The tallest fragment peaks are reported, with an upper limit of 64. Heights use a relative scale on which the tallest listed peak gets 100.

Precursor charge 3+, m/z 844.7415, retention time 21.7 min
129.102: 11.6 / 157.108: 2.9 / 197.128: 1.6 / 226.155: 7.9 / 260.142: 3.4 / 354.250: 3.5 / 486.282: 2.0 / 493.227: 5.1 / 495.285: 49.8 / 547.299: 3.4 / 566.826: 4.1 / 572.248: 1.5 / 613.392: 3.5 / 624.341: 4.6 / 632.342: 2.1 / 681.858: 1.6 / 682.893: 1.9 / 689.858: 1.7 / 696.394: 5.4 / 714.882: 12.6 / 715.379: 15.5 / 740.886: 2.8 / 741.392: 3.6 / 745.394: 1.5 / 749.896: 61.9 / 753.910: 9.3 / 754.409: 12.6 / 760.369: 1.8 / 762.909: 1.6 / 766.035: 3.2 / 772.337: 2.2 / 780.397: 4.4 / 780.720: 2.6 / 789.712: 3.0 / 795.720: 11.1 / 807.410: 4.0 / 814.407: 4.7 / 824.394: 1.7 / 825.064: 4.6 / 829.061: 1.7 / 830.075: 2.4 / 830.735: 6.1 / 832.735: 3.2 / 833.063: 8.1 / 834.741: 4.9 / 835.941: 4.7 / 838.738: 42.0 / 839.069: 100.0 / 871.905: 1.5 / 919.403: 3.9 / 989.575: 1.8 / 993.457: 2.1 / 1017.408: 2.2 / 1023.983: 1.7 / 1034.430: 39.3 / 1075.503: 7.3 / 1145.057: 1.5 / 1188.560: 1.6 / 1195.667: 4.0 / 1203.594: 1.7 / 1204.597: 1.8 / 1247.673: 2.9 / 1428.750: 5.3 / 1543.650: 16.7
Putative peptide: RSNKGC[+57.0215]SEDHSGLDAKSRGPRAF (probable)
Modified residues: carbamidomethylation on C6
Chemical formula: C102H166N38O36S
Theoretical neutral mass: 2531.2048 Da
Error: -0.8 ppm
Share of listed intensity explained: 62%
Protein's organism: Homo sapiens
Labelled peaks: 547.30: y5 | 989.58: y9 | 495.29: y9 2+ | 749.90: y14 2+ | 807.41: y15 2+ | 1023.98: y19 2+ | 1145.06: y21 2+ | 1188.56: y22 2+ | 486.28: b4 | 919.40: b8 | 1034.43: b9 | 1543.65: b14 | 772.34: b14 2+ | 871.91: b16 2+ | 993.46: b18 2+ | 740.89: y14-H2O 2+ | 741.39: y14-NH3 2+ | 1017.41: b9-NH3 | 838.74: precursor-H2O 3+ | 839.07: precursor-NH3 3+

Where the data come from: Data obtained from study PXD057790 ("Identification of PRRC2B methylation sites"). The sample was prepared from Homo sapiens. Anti-HA immunoprecipitation from HEK 293T cells; S-trap digestion with chymotrypsin, reduction and alkylation, Oasis HLB cleanup; nanoAcquity nanoLC on Q Exactive Plus, DDA Top10; Proteome Discoverer search for arginine methylation. Protease used: chymotrypsin. Fragmentation mode: HCD.